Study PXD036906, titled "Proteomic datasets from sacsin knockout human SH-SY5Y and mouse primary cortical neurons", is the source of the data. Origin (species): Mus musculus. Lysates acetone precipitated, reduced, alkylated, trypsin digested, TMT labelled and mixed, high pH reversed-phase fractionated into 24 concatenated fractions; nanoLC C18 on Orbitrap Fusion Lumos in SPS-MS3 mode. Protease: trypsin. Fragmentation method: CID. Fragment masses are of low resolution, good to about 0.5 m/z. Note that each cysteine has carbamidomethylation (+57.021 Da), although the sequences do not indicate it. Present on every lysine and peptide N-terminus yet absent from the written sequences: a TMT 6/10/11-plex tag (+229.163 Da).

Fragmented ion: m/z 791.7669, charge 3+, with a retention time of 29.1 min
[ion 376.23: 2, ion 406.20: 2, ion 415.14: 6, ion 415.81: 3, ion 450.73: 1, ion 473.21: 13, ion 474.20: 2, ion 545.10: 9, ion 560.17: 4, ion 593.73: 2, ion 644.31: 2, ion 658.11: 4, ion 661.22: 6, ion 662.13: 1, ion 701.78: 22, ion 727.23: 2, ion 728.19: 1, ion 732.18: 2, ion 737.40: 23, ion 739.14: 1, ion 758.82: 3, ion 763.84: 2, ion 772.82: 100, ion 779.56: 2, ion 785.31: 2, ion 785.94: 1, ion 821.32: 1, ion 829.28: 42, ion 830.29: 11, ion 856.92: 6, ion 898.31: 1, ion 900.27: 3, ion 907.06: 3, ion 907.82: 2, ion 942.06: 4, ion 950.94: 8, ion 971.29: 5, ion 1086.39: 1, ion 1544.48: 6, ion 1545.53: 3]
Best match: KEGD[-18.0106]GSATTDAAPATSPK
Probability: 0.25
Also possible: KEGDGS[-18.0106]ATTDAAPATSPK (confidence 0.25); KEGDGSAT[-18.0106]TDAAPATSPK (confidence 0.25); KE[-18.0106]GDGSATTDAAPATSPK (confidence 0.10); something else (confidence 0.15)
The fragments leave the site open.
Source protein: Neuromodulin (Gap43, P06837)
Organism: Mus musculus
Observed mass: 2372.279 Da
Peak assignments for the leading candidate:
[ion 376.23: 2 = unassigned, ion 406.20: 2 = unassigned, ion 415.14: 6 = y6 2+, ion 415.81: 3 = unassigned, ion 450.73: 1 = unassigned, ion 473.21: 13 = y2, ion 474.20: 2 = y2 isotope, ion 545.10: 9 = unassigned, ion 560.17: 4 = y3, ion 593.73: 2 = b8 2+, ion 644.31: 2 = unassigned, ion 658.11: 4 = unassigned, ion 661.22: 6 = y4, ion 662.13: 1 = y4 isotope, ion 701.78: 22 = b10 2+, ion 727.23: 2 = unassigned, ion 728.19: 1 = unassigned, ion 732.18: 2 = y5, ion 737.40: 23 = b11 2+, ion 739.14: 1 = unassigned, ion 758.82: 3 = unassigned, ion 763.84: 2 = unassigned, ion 772.82: 100 = b12 2+, ion 779.56: 2 = unassigned, ion 785.31: 2 = unassigned, ion 785.94: 1 = unassigned, ion 821.32: 1 = unassigned, ion 829.28: 42 = y6, ion 830.29: 11 = y6 isotope, ion 856.92: 6 = b14 2+, ion 898.31: 1 = unassigned, ion 900.27: 3 = y7, ion 907.06: 3 = b15 2+, ion 907.82: 2 = unassigned, ion 942.06: 4 = unassigned, ion 950.94: 8 = b16 2+, ion 971.29: 5 = y8, ion 1086.39: 1 = y9, ion 1544.48: 6 = b12, ion 1545.53: 3 = b12 isotope]